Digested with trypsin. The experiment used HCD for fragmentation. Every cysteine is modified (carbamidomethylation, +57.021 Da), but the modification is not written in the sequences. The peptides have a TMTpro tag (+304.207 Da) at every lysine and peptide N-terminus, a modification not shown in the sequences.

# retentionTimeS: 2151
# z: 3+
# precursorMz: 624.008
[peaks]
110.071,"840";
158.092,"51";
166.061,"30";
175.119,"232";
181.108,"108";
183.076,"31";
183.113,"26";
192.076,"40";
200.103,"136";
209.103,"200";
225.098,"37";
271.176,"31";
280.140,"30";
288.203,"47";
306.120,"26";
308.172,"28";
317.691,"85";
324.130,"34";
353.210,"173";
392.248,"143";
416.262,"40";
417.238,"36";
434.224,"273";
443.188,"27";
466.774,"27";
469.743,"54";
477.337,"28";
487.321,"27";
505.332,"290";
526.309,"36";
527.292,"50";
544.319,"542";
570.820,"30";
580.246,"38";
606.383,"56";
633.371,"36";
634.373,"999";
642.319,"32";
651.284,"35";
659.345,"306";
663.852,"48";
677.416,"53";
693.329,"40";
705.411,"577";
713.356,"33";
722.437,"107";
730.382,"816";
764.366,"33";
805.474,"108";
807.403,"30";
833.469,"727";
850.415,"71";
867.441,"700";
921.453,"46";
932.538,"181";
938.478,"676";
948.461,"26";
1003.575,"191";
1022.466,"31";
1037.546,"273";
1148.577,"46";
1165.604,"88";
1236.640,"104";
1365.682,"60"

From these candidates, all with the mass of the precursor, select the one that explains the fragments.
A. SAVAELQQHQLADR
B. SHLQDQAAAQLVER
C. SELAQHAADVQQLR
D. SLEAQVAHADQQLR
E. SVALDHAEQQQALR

SLEAQVAHADQQLR, option D.

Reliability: 0.99
Assigned peaks: 110.071 -> immonium H, 158.092 -> y1-NH3, 175.119 -> y1, 181.108 -> internal AH-CO, 200.103 -> internal AQ, 209.103 -> internal AH, 271.176 -> y2-NH3, 280.140 -> internal AHA, 288.203 -> y2, 308.172 -> internal VAH, 324.130 -> internal HAD, 392.248 -> b1, 416.262 -> y3, 434.224 -> y7++, 443.188 -> internal ADQQ, 469.743 -> y8++, 477.337 -> a2, 487.321 -> b2-H2O, 505.332 -> b2, 526.309 -> y4-H2O, 527.292 -> y4-NH3, 544.319 -> y4, 570.820 -> b8++, 606.383 -> a3, 634.373 -> b3, 642.319 -> y5-NH3, 659.345 -> y5, 663.852 -> b10++, 677.416 -> a4, 705.411 -> b4, 713.356 -> y6-NH3, 730.382 -> y6, 805.474 -> a5, 833.469 -> b5, 850.415 -> y7-NH3, 867.441 -> y7, 921.453 -> y8-NH3, 932.538 -> b6, 938.478 -> y8, 1003.575 -> b7, 1037.546 -> y9, 1148.577 -> y10-NH3, 1165.604 -> y10, 1236.640 -> y11, 1365.682 -> y12